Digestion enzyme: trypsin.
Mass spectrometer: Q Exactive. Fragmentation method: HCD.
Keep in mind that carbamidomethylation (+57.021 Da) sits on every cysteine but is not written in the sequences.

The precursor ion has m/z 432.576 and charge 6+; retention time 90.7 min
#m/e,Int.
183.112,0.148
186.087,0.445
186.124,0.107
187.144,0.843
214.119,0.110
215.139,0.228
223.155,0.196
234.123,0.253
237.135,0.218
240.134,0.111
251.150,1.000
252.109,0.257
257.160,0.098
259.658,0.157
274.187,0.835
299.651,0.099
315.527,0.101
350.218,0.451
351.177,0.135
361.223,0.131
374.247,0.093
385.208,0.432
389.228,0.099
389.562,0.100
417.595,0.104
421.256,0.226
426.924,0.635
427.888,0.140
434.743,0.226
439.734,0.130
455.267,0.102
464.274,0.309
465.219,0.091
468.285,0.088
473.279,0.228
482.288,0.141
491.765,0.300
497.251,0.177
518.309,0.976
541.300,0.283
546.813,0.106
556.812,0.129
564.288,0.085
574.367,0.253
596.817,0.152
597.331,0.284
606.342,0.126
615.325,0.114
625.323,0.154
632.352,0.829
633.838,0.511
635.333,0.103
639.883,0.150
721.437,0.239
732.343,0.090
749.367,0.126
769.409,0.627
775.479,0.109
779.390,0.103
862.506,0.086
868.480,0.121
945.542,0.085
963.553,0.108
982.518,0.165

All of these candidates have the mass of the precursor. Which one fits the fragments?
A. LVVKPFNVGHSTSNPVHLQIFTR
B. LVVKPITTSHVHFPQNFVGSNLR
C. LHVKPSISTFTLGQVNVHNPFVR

Answer: C
b and y ion matches: 1 for A, 0 for B and 20 for C.

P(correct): 99%
Annotation:
186.087 → int GQ
186.124 → int VN-CO
187.144 → int TL-CO
214.119 → int VN
215.139 → int TL
223.155 → a2
237.135 → int HV
251.150 → b2
252.109 → int HN
257.160 → y2-NH3
259.658 → y4 2+
274.187 → y2
350.218 → b3
351.177 → int NVH
385.208 → y6 2+
421.256 → y3
434.743 → y7 2+
465.219 → int NVHN
473.279 → b9-H2O 2+
482.288 → b9 2+
491.765 → y8 2+
518.309 → y4
541.300 → y9 2+
546.813 → b10-H2O 2+
596.817 → y10-NH3 2+
606.342 → b11 2+
615.325 → y5-NH3
625.323 → y11-NH3 2+
632.352 → y5
633.838 → y11 2+
769.409 → y6
775.479 → b7
862.506 → b8
868.480 → y7
945.542 → b9-H2O
963.553 → b9
982.518 → y8